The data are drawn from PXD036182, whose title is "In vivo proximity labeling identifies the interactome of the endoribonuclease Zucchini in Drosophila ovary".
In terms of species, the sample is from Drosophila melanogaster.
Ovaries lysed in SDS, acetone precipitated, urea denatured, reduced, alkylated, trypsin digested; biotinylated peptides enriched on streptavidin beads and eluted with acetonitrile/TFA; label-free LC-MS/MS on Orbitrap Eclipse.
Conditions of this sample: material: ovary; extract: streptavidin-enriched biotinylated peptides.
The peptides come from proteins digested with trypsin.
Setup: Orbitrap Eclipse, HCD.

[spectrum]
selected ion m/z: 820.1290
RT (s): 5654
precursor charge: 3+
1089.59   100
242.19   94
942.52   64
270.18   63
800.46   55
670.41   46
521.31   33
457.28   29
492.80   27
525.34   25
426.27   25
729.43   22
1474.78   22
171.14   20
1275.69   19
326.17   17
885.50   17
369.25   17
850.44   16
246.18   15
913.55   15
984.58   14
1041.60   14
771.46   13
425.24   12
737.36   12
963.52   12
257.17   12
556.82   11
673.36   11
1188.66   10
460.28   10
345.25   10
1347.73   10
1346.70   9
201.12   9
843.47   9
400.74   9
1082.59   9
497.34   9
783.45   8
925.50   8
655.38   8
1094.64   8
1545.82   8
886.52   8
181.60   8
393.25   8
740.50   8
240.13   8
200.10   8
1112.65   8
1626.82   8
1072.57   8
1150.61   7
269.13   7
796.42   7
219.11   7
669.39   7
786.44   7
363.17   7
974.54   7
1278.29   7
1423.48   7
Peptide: [+57.0215]-LVVGVFGAIAGAASVFGNTPLDVVK
Assignment confidence: 0.60
Labelled peaks: 1089.59 [y10+] | 242.19 [a2+] | 942.52 [y9+] | 270.18 [b2+] | 800.46 [b8+] | 670.41 [y6+] | 525.34 [b5+] | 426.27 [b4+] | 729.43 [b7+] | 1474.78 [y15+] | 1275.69 [y12+] | 326.17 [internal PLD] | 885.50 [y8+] | 369.25 [b3+] | 246.18 [y2+] | 913.55 [b9+] | 984.58 [b10+] | 1041.60 [b11+] | 771.46 [y7+] | 425.24 [internal PLDV] | 1188.66 [y11+] | 460.28 [y4+] | 345.25 [y3+] | 497.34 [a5+] | 925.50 [y9-NH3+] | 1094.64 [b12-H2O+] | 1545.82 [y16+] | 200.10 [internal AGA] | 1112.65 [b12+] | 1072.57 [y10-NH3+]